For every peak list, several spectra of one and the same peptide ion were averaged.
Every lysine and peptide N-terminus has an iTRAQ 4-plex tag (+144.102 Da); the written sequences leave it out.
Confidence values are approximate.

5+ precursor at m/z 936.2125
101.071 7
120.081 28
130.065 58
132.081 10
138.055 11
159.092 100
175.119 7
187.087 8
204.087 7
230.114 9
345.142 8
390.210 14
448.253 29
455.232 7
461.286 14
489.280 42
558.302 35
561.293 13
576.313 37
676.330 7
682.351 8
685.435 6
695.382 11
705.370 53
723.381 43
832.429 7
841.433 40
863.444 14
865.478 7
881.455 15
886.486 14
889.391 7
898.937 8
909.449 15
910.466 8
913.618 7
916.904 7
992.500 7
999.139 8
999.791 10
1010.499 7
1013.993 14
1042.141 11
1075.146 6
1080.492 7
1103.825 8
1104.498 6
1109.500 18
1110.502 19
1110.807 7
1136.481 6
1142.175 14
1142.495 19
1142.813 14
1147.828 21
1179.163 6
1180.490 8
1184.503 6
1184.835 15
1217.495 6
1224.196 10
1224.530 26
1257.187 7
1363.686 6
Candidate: STGVSFWTQDS(ph)DENEQERQSDTEDGSSKRETQTDSVSR (confidence 0.55); alternatively STGVSFWTQDSDENEQERQS(ph)DTEDGSSKRETQTDSVSR (confidence 0.25); alternatively something else (confidence 0.20)
Fragment matches (top candidate):
101.071 7 Imm-Q
120.081 28 Imm-F
130.065 58 unknown
132.081 10 unknown
138.055 11 unknown
159.092 100 Imm-W
175.119 7 y1+
187.087 8 unknown
204.087 7 unknown
230.114 9 internal TQ
345.142 8 internal TQD
390.210 14 b3+
448.253 29 y4+
455.232 7 unknown
461.286 14 a4+
489.280 42 b4+
558.302 35 b5-H2O+
561.293 13 y14+++
576.313 37 b5+
676.330 7 y17+++
682.351 8 unknown
685.435 6 unknown
695.382 11 a6+
705.370 53 b6-H2O+
723.381 43 b6+
832.429 7 y14-H2O++
841.433 40 y14++
863.444 14 unknown
865.478 7 unknown
881.455 15 a7+
886.486 14 unknown
889.391 7 unknown
898.937 8 y15++
909.449 15 b7+
910.466 8 b7+ 13C
913.618 7 unknown
916.904 7 unknown
992.500 7 b8-H2O+
999.139 8 unknown
999.791 10 unknown
1010.499 7 b8+
1013.993 14 y17++
1042.141 11 unknown
1075.146 6 unknown
1080.492 7 unknown
1103.825 8 unknown
1104.498 6 unknown
1109.500 18 unknown
1110.502 19 unknown
1110.807 7 unknown
1136.481 6 unknown
1142.175 14 y28+++
1142.495 19 y28+++ 13C
1142.813 14 y28+++ 13C2
1147.828 21 unknown
1179.163 6 unknown
1180.490 8 y29+++
1184.503 6 unknown
1184.835 15 unknown
1217.495 6 unknown
1224.196 10 unknown
1224.530 26 unknown
1257.187 7 unknown
1363.686 6 unknown

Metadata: The analysed material came from Mus musculus. Ion dissociation was performed by HCD.